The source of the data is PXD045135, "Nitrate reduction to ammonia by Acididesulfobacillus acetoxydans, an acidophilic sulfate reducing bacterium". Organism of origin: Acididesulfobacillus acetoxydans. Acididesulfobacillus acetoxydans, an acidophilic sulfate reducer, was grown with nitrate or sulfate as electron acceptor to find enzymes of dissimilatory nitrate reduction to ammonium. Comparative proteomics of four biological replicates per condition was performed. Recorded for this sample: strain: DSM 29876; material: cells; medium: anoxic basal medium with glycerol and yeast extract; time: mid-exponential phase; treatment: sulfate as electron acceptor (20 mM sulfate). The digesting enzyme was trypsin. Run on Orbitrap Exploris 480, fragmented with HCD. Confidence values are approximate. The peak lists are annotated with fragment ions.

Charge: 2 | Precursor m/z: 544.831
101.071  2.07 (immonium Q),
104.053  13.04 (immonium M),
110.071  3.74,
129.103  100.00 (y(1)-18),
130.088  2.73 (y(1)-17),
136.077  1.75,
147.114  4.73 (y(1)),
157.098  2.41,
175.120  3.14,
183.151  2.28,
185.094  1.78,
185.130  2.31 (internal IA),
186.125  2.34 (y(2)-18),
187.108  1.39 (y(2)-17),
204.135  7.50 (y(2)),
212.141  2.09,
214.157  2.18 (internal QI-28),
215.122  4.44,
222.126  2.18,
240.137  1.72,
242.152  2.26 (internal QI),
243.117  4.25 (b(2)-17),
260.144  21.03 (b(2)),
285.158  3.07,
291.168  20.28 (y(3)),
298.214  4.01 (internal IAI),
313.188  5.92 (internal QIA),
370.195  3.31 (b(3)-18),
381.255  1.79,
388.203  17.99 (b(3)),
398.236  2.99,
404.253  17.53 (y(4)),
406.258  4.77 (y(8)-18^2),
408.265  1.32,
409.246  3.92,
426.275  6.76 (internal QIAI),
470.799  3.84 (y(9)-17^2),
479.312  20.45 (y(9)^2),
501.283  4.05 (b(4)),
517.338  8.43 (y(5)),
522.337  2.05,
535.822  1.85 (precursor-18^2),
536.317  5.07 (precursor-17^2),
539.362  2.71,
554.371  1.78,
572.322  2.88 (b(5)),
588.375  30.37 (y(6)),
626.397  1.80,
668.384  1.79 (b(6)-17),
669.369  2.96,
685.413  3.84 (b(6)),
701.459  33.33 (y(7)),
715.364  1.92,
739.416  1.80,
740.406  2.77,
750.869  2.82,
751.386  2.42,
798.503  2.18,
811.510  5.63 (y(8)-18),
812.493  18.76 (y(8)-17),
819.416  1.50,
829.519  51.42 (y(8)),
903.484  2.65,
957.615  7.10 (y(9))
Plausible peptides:
1) MKQIAIISGK (99%)
Mods: none; Chemical formula: C48H89N13O13S; Matched intensity: 87%; Bond coverage: 9 of 9; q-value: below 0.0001; Source protein: CobQ/CobB/MinD/ParA nucleotide binding domain protein (DEACI_1027, A0A8S0WM81); Position in protein: 1-10; Order not shown by the fragments: none